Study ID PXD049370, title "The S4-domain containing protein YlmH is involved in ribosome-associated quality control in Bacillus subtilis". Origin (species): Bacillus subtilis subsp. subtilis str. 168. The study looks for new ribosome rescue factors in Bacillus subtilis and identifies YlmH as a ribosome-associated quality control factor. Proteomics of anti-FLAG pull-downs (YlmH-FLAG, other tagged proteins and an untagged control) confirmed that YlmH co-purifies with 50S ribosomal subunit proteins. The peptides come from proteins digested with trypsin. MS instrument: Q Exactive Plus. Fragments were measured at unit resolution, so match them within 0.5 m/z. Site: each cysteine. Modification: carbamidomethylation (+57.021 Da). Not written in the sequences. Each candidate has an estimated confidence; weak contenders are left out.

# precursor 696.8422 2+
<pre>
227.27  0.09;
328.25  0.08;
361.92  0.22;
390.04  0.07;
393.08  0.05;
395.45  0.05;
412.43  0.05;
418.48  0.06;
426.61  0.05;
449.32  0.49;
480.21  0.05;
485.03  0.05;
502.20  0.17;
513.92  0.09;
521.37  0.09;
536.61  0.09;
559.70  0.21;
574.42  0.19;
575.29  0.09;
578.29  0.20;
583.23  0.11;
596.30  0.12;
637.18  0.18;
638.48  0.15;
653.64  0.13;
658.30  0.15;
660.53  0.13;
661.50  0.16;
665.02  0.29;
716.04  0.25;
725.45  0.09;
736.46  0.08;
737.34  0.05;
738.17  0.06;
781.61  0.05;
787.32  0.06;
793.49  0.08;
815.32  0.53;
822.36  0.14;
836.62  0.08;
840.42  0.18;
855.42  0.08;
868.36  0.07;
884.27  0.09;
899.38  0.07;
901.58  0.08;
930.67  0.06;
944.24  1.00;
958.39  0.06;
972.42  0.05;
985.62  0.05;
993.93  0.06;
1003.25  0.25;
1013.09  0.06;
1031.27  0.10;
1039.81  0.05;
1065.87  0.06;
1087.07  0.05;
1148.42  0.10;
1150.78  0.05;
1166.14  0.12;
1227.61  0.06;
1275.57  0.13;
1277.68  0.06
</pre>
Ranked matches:
1. LLYYYVQ[+0.9840]SPM[+15.9949]V (99%)
Formula: C67H97N11O19S
Intensity explained: 45%
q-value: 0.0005
Species: Bacillus subtilis
Measured neutral mass: 1391.670 Da
Order not shown by the fragments: P9-M10
Annotated peaks:
y3: 361.92
b3: 390.04
y4: 449.32
y5: 578.29
b5: 716.04
a6: 787.32
b6: 815.32
y7: 840.42
b7: 944.24
y8: 1003.25
b8: 1031.27
y9-H2O: 1148.42
y9: 1166.14
b10: 1275.57